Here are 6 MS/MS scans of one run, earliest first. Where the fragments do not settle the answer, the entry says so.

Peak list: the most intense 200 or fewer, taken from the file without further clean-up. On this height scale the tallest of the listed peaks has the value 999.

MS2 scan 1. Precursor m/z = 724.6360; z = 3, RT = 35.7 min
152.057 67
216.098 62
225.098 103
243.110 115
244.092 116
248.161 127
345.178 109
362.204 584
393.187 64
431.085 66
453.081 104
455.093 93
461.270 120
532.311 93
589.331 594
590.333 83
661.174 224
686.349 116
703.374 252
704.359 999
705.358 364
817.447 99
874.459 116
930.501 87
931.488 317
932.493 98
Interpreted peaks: -
Proposed peptide: no reliable match

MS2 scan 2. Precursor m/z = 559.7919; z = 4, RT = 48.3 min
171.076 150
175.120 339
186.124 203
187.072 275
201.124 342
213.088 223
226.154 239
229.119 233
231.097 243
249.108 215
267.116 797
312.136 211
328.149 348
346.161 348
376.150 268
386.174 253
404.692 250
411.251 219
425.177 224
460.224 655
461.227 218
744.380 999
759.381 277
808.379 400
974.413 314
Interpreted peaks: 175.12: y1 | 411.25: y3 | 808.38: y6 | 404.69: y6++ | 186.12: b2 | 744.38: y6-CH4SO | 376.15: internal-PDY
Proposed peptide: GKPKPDYLISTEVSM[Oxidation]YHVR 90%
Mods: oxidation on M15

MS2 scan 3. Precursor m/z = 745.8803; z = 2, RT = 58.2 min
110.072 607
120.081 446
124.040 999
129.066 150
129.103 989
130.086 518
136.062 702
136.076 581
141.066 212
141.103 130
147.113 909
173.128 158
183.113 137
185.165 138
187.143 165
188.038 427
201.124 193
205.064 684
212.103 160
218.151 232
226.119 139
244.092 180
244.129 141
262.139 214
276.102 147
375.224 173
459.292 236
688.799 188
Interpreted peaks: 147.11: y1 | 218.15: y2 | 459.29: y4 | 205.06: b2 | 276.10: b3 | 129.10: y1-H2O | 130.09: y1-NH3 | 201.12: y2-NH3 | 141.07: b2-CH4SO | 212.10: b3-CH4SO
Proposed peptide: GM[Oxidation]ADQDITAILQAK 85%
Mods: oxidation on M2

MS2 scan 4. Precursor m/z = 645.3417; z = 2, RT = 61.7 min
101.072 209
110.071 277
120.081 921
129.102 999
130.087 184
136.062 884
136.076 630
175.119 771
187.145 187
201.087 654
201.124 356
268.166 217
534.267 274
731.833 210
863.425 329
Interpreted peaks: 175.12: y1 | 534.27: y4 | 863.43: y7 | 201.09: b2 | 201.12: internal-LS | 120.08: imm. F
Proposed peptide: EAILSIEPFDR 80%

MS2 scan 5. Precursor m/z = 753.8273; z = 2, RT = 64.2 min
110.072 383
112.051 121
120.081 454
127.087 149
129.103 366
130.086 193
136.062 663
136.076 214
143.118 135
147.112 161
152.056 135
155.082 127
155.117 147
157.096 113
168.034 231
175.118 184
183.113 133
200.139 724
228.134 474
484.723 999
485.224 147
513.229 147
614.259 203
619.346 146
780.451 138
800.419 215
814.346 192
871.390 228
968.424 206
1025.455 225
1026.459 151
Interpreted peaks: -
Proposed peptide: no peptide assigned

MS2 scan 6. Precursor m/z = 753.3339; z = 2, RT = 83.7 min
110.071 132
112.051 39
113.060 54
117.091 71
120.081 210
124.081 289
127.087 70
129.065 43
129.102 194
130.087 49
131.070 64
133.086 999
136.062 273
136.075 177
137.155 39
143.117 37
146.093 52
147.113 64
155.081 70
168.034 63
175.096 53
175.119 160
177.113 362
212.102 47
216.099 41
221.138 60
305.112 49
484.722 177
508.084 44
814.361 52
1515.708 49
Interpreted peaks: -
Proposed peptide: no confident match

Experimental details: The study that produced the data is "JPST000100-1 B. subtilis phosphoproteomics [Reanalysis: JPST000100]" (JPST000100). The sample analysed here came from Bacillus subtilis. enzyme=trypsin. The data come from TripleTOF 5600.